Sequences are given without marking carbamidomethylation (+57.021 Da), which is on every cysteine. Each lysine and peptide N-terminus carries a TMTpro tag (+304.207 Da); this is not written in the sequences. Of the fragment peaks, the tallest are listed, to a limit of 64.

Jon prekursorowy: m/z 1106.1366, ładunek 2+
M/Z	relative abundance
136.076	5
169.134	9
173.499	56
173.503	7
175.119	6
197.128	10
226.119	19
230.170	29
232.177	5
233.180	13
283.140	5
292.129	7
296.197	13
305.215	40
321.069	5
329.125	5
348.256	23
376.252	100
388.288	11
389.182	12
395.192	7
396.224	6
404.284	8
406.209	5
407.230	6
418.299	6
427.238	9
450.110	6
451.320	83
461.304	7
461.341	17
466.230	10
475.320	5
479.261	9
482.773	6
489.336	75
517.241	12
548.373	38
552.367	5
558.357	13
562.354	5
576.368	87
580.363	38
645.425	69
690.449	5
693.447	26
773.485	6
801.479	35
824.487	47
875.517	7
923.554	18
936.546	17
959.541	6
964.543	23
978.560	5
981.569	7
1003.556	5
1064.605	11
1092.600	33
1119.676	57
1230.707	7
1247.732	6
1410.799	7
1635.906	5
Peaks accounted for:
451.32  y1+
580.36  y2+
693.45  y3+
824.49  y4+
923.55  y5+
1119.68  y7+
1247.73  y8+
1410.80  y9+
1635.91  y11+
376.25  b1+
489.34  b2+
576.37  b3+
801.48  b5+
964.54  b6+
1092.60  b7+
562.35  y2-H2O+
1230.71  y8-NH3+
558.36  b3-H2O+
348.26  a1+
461.34  a2+
548.37  a3+
773.49  a5+
936.55  a6+
1064.61  a7+
169.13  int. PV-CO
197.13  int. PV
226.12  int. PQ
292.13  int. QY
296.20  int. PVV
389.18  int. PQY
427.24  int. PVVM
517.24  int. PQYQ
136.08  immonium Y
305.22  intact tag
Potential peptides: {"AISPQYQPVVMLEK": 0.99}
PTMs: only the fixed ones | Formula: C89[13C]14H169N19[15N]4O27S | Matched intensity: 73% | Taxon: Rattus norvegicus | Measured neutral mass: 2210.259 Da | Residues whose order the peaks leave open: P4-Q5, P8-V9

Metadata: Organism of origin: Rattus norvegicus. Sample conditions: material: whole brain. Peptides were generated by digestion with trypsin. The spectra come from Orbitrap Fusion, and fragmentation was by HCD.